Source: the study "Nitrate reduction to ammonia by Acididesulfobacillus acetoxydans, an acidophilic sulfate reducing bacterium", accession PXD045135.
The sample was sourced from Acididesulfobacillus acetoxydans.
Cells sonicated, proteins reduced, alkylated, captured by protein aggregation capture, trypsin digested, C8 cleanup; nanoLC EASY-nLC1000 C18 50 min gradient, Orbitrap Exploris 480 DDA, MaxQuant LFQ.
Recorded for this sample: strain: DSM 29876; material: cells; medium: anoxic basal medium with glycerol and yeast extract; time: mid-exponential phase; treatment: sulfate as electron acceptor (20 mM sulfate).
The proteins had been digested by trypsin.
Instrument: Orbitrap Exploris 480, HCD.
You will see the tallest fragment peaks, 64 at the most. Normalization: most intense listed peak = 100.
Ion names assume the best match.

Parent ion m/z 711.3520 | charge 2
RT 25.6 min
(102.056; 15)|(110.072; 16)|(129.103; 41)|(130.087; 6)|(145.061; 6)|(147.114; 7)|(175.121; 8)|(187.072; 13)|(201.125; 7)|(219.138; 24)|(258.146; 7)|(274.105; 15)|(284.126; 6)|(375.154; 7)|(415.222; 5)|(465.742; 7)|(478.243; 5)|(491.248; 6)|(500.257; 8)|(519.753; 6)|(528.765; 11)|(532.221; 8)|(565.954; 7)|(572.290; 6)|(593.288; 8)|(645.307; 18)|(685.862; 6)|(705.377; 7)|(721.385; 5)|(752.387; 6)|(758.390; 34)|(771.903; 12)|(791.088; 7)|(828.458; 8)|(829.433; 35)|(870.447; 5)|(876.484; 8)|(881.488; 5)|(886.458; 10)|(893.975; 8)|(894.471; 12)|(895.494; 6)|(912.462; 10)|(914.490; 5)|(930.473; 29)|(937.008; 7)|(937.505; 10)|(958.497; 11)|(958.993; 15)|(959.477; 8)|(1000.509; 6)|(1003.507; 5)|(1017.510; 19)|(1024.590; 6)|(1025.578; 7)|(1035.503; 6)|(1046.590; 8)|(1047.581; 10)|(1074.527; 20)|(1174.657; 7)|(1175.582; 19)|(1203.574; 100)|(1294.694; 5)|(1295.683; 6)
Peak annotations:
mz,ion
219.14,y2 +LS
593.29,y6
532.22,b4
645.31,b5 +L
758.39,b6 +L
829.43,b7 +A
415.22,b7(2+)
930.47,b8 +T
465.74,b8(2+)
1017.51,b9 +S
1074.53,b10 +G
1203.57,b11 +E
201.13,y2-H2O
912.46,b8-H2O
500.26,b9-H2O(2+)
528.77,b10-H2O(2+)
1175.58,a11
145.06,SG internal
187.07,GE internal
274.11,SGE internal
375.15,TSGE internal
102.06,imm. E
Sequence: MREDLLATSGELS
Chance of being right: 99%
Modified residues: none
Formula: C58H100N16O23S
Theoretical neutral mass: 1420.6868 Da
Mass error: +1.9 ppm
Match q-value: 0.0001
Protein: ATP synthase subunit delta (atpH, A0A8S0W6C7)
Species: Acididesulfobacillus acetoxydans
Observed mass: 1420.689 Da
Stretches of unproven order: M1-D4, L12-S13